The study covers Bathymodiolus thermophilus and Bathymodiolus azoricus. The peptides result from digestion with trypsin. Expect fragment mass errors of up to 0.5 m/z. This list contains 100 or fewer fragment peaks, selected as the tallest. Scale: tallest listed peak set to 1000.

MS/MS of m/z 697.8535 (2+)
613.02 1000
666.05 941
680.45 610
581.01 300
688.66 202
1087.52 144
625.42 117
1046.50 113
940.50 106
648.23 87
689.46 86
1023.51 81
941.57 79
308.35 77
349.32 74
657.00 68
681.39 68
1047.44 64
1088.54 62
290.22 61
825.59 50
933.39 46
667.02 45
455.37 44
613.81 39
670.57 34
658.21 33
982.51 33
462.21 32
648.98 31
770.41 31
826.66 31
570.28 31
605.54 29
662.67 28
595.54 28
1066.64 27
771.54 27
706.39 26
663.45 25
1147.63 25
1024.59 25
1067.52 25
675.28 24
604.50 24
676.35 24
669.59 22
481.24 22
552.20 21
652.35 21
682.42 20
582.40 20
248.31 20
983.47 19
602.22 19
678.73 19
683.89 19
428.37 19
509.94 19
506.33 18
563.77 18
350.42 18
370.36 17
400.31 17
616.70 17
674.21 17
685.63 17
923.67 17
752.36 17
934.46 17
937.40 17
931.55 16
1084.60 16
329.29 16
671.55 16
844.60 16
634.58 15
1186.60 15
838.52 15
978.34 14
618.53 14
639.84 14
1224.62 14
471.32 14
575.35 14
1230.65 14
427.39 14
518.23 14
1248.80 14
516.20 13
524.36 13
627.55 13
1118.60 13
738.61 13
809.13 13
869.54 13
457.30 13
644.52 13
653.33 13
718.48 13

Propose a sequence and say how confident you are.
GLHM[Oxidation]DSLYITTK [high, 99%]

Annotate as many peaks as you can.
y10++ at 613.02, p-H2O++ at 688.66, y9 at 1087.52, y5 at 625.42, b9 at 1046.50, y8 at 940.50, y8 isotope at 941.57, b3 at 308.35, y3 at 349.32, b9 isotope at 1047.44, y9 isotope at 1088.54, b3-H2O at 290.22, y7 at 825.59, b8 at 933.39, b4 at 455.37, y4 at 462.21, b7 at 770.41, y7 isotope at 826.66, b5 at 570.28, b10 at 1147.63, y11++ at 669.59, b5-H2O at 552.20, y3 isotope at 350.42, b8 isotope at 934.46

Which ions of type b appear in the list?
b3, b4, b5, b7, b8, b9 and b10.

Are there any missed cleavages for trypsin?
There are none.